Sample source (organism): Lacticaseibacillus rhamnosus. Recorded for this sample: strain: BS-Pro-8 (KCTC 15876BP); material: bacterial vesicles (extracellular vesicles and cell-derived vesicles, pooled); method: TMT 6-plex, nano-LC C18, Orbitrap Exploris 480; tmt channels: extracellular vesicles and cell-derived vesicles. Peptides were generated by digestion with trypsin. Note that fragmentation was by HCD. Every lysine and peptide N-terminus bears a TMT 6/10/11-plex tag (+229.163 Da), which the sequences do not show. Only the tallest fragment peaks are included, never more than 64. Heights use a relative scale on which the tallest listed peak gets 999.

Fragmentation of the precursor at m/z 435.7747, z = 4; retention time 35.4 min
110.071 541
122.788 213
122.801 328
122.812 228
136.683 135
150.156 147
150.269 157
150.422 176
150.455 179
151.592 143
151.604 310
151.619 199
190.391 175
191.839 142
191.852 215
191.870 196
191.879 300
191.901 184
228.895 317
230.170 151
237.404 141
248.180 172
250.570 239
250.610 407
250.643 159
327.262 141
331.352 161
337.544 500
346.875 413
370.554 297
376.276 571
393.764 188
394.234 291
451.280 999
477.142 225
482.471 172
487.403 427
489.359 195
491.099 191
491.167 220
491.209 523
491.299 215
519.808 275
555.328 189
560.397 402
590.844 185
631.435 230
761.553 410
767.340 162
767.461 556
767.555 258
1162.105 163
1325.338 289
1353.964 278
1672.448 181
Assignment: AAGKDHAAAIK
Match confidence: 0.99
Modified residues: only the fixed ones
Elemental formula: C69[13C]12H137N18[15N]3O20
Monoisotopic mass: 1739.0662 Da
Matched intensity: 33%
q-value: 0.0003
Precursor neutral mass: 1739.070 Da
Residues whose order the peaks leave open: A1-K4
Assignments: 376.28: y(1); 489.36: y(2); 560.40: y(3); 631.44: y(4); 393.76: b(4)^2+; 451.28: b(5)^2+; 519.81: b(6)^2+; 346.88: b(6)^3+; 555.33: b(7)^2+; 370.55: b(7)^3+; 590.84: b(8)^2+; 394.23: b(8)^3+; 110.07: H immonium; 230.17: whole tag